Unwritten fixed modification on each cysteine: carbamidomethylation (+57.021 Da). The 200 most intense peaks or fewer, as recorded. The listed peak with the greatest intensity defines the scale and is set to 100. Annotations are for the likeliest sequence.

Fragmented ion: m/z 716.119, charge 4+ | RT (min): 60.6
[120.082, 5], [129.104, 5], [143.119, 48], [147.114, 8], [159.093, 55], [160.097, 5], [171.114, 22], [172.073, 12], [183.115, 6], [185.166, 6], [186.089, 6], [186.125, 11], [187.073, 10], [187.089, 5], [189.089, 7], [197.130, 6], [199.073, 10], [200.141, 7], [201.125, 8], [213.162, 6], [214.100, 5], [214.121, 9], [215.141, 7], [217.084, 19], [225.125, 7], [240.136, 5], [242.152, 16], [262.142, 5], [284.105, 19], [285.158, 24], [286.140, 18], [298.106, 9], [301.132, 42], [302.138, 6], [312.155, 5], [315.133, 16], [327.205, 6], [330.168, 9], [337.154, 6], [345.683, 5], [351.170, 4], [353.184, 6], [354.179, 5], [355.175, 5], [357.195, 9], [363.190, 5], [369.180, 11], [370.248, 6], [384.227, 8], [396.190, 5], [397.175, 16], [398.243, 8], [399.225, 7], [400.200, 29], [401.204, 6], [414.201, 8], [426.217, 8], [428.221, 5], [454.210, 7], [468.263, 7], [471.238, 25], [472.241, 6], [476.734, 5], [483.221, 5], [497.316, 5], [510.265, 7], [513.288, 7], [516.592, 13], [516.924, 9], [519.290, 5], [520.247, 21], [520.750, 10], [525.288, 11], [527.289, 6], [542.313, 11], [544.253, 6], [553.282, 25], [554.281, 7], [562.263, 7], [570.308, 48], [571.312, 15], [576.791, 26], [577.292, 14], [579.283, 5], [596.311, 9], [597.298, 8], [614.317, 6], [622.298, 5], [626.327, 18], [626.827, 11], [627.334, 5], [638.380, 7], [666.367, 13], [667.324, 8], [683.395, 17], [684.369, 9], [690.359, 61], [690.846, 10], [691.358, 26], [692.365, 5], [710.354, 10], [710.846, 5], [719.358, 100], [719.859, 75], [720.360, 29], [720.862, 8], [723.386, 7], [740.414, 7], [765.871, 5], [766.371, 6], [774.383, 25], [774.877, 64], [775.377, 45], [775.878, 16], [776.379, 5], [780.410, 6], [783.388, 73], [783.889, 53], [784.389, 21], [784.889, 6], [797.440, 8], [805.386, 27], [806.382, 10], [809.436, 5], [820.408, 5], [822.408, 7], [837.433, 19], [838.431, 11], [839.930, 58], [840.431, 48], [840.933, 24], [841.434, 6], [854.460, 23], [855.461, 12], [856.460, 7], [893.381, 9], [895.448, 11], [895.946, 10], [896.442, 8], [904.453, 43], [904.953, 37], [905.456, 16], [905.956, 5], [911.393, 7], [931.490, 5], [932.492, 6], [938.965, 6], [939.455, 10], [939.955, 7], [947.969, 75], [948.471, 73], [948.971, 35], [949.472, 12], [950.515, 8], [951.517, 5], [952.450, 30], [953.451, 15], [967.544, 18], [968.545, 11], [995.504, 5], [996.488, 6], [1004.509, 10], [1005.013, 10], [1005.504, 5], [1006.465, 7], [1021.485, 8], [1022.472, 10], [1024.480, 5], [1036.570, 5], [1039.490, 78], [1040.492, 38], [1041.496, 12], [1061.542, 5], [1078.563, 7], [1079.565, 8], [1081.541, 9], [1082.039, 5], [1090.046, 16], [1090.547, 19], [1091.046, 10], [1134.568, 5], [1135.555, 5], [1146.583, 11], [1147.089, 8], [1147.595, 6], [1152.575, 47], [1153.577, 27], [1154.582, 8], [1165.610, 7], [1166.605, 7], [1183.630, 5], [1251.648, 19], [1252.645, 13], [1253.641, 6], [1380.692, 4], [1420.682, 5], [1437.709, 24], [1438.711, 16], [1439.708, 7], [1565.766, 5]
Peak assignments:
147.11,y1 +K
262.14,y2 +D
363.19,y3 +T
519.29,y4 +R
690.36,y6 +GN
345.68,y6^2+
805.39,y7 +D
952.45,y8 +F
476.73,y8^2+
1039.49,y9 +S
520.25,y9^2+
1152.58,y10 +L
576.79,y10^2+
1251.65,y11 +V
626.33,y11^2+
1380.69,y12 +E
690.85,y12^2+
1437.71,y13 +G
719.36,y13^2+
1565.77,y14 +Q
783.39,y14^2+
839.93,y15^2+ +I
904.45,y16^2+ +E
947.97,y17^2+ +S
1004.51,y18^2+ +L
1061.54,y19^2+ +N
1090.05,y20^2+ +G
1146.58,y21^2+ +L
171.11,b2 +AV
357.20,b3 +W
471.24,b4 +N
570.31,b5 +V
683.40,b6 +L
740.41,b7 +G
854.46,b8 +N
967.54,b9 +L
1183.63,b11 +SE
129.10,y1-18
1021.49,y9-18
1134.57,y10-18
1135.56,y10-17
1420.68,y13-17
710.35,y13-18^2+
710.85,y13-17^2+
774.38,y14-18^2+
774.88,y14-17^2+
895.45,y16-18^2+
938.97,y17-18^2+
939.46,y17-17^2+
995.50,y18-18^2+
1081.54,y20-17^2+
454.21,b4-17
553.28,b5-17
666.37,b6-17
723.39,b7-17
837.43,b8-17
950.52,b9-17
1036.57,b10-18
1165.61,b11-18
143.12,a2
542.31,a5
172.07,int. GN
183.12,int. LS-18
185.17,int. VL-28
186.09,int. QG
186.13,int. NV-28
187.07,int. GE
189.09,int. SE-28
199.07,int. SE-18
201.13,int. LS
213.16,int. VL
214.12,int. NV
217.08,int. SE
242.15,int. IQ
285.16,int. LGN
286.14,int. GEV
301.13,int. WN
312.16,int. LSE-18
315.13,int. QGE
327.21,int. NVL
330.17,int. LSE
384.23,int. NVLG
398.24,int. LGNL
399.23,int. GEVL
400.20,int. VWN
414.20,int. QGEV
428.22,int. EIQG
513.29,int. WNVL
120.08,imm F
159.09,imm W
160.10,imm W iso1
302.14,int. WN iso1
401.20,int. VWN iso1
472.24,b4 iso1
520.75,y9^2+ iso1
554.28,b5-17 iso1
571.31,b5 iso1
577.29,y10^2+ iso1
626.83,y11^2+ iso1
627.33,y11^2+ iso2
691.36,y6 iso1
692.37,y6 iso2
719.86,y13^2+ iso1
720.36,y13^2+ iso2
720.86,y13^2+ iso3
775.38,y14-17^2+ iso1
775.88,y14-17^2+ iso2
776.38,y14-17^2+ iso3
783.89,y14^2+ iso1
784.39,y14^2+ iso2
784.89,y14^2+ iso3
838.43,b8-17 iso1
840.43,y15^2+ iso1
840.93,y15^2+ iso2
841.43,y15^2+ iso3
855.46,b8 iso1
856.46,b8 iso2
895.95,y16-18^2+ iso1
896.44,y16-18^2+ iso2
904.95,y16^2+ iso1
905.46,y16^2+ iso2
905.96,y16^2+ iso3
939.96,y17-17^2+ iso1
948.47,y17^2+ iso1
948.97,y17^2+ iso2
949.47,y17^2+ iso3
951.52,b9-17 iso1
953.45,y8 iso1
968.55,b9 iso1
1005.01,y18^2+ iso1
1040.49,y9 iso1
1041.50,y9 iso2
1082.04,y20-17^2+ iso1
1090.55,y20^2+ iso1
1091.05,y20^2+ iso2
1147.09,y21^2+ iso1
1147.60,y21^2+ iso2
1153.58,y10 iso1
1154.58,y10 iso2
1166.61,b11-18 iso1
1252.65,y11 iso1
1253.64,y11 iso2
1438.71,y13 iso1
1439.71,y13 iso2
Interpretation: AVWNVLGNLSEIQGEVLSFDGNRTDK
Assignment confidence: confident
Modifications: none; Molecular formula: C125H197N35O42; Calculated monoisotopic mass: 2860.4355 Da; Protein match: BAG family molecular chaperone regulator 5 (BAG5, Q9UL15); Position in protein: 368-393

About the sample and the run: Species: Homo sapiens. Digestion protease: trypsin. Precursors were fragmented using HCD.